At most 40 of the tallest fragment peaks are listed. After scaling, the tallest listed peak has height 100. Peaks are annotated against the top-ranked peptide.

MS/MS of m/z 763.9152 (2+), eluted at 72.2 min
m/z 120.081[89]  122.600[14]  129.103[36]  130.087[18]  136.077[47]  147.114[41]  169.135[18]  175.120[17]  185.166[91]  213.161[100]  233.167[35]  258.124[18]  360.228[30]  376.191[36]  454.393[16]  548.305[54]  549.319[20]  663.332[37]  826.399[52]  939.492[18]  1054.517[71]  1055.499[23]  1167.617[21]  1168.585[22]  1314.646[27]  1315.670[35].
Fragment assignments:
ion	m/z
y1+ +K	147.114
y6+	548.305
y7+ +N(+0.98)	663.332
y8+ +Y	826.399
y9+ +L	939.492
y10+ +D	1054.517
y12+ +FI	1314.646
b2+ +IV	213.161
b3+ +F	360.228
y1-H2O+	129.103
y1-NH3+	130.087
a2+	185.166
FID internal	376.191
imm F	120.081
imm Y	136.077
Plausible peptides: {"IVFIDLYN(+0.98)GSSGLK": "confident, 99%"}
PTMs: deamidation on N8; Molecular formula: C71H111N15O22; Calculated mass: 1525.8028 Da; Bonds covered: 8 of 13; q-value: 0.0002; From protein: Lysine--tRNA ligase, mitochondrial (MSK1, P32048); Position in protein: 117-130; Species: Saccharomyces cerevisiae; Precursor neutral mass: 1525.816 Da; Order not fixed by the main ion series: I1-V2, G9-L13

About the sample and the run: The analysed material came from Saccharomyces cerevisiae. Conditions of this sample: material: mitochondria; genotype: fmp40 deletion; method: Orbitrap Exploris 480, DDA positive mode. The protease used was trypsin. The spectra were recorded with HCD fragmentation.